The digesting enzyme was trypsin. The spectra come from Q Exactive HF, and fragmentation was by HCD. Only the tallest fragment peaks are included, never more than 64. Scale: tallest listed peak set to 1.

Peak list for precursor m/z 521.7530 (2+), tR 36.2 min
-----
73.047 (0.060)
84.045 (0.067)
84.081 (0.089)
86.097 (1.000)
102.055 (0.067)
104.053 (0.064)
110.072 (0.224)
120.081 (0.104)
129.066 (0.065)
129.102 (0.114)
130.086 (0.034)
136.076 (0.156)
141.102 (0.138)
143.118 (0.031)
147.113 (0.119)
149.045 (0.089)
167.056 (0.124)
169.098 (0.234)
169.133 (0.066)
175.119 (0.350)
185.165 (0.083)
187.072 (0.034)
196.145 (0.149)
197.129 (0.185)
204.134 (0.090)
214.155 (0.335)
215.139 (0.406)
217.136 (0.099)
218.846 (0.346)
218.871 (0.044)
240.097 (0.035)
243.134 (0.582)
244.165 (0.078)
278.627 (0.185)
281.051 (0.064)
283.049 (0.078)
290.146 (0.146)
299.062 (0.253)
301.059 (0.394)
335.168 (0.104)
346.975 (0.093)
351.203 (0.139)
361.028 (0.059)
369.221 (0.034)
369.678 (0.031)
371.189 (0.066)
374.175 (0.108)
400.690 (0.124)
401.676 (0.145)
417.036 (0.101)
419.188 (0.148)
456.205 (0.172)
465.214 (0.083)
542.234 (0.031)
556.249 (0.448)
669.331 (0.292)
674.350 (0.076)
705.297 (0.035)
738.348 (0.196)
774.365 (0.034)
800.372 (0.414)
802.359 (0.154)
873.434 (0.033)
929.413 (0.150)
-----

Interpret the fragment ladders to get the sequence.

Neutral mass 1041.491 Da (precursor m/z 521.7530, 2+).

The y-ion series, read from the C-terminus, with a start of 19.018 (water plus a proton):
y1 175.119: +156.101 = R
y2 290.146: +115.027 = D
y3 419.188: +129.042 = E
y4 556.249: +137.061 = H
y5 669.331: +113.082 = L/I
y6 800.372: +131.041 = M
y7 929.413: +129.041 = E
From the last y ion up to MH+: 113.09 = L/I

b ions: N-terminus first, starting mass one proton (1.007):
b2 243.134: +242.127 = maybe E + L/I, or K + N; order not shown
b3 374.175: +131.041 = M

This spectrum was matched to IEMLHEDR, which has a computed mass of 1041.491 Da. Telling L from I takes more than these masses.

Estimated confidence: 0.99
Annotation: [(84.045, "E-H2O immonium"), (86.097, "L/I immonium"), (102.055, "E immonium"), (104.053, "M immonium"), (110.072, "H immonium"), (175.119, "y1"), (215.139, "a2"), (243.134, "b2"), (278.627, "y4^2"), (290.146, "y2"), (335.168, "y5^2"), (374.175, "b3"), (400.690, "y6^2"), (419.188, "y3"), (456.205, "y7-H2O^2"), (465.214, "y7^2"), (556.249, "y4"), (669.331, "y5"), (800.372, "y6"), (929.413, "y7")]